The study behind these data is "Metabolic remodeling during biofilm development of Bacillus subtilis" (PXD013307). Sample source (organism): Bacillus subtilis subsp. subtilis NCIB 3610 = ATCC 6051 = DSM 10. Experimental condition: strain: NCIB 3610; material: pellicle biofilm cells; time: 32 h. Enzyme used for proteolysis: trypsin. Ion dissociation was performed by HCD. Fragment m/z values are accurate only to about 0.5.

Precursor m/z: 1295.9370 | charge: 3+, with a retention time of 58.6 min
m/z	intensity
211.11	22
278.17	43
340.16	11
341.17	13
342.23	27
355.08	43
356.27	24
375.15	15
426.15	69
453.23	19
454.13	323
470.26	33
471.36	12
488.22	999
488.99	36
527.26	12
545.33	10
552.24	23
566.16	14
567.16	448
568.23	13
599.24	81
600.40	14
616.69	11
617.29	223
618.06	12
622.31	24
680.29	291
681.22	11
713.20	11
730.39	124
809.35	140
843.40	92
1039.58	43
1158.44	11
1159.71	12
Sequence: GLSTADVSPNGIMSPFDESMTSLNLYHNGIDFYHR
Certainty: 60%
Competing matches: other, 40%
What each peak is:
426.15,y6(2+)
454.13,y7(2+)
622.31,y4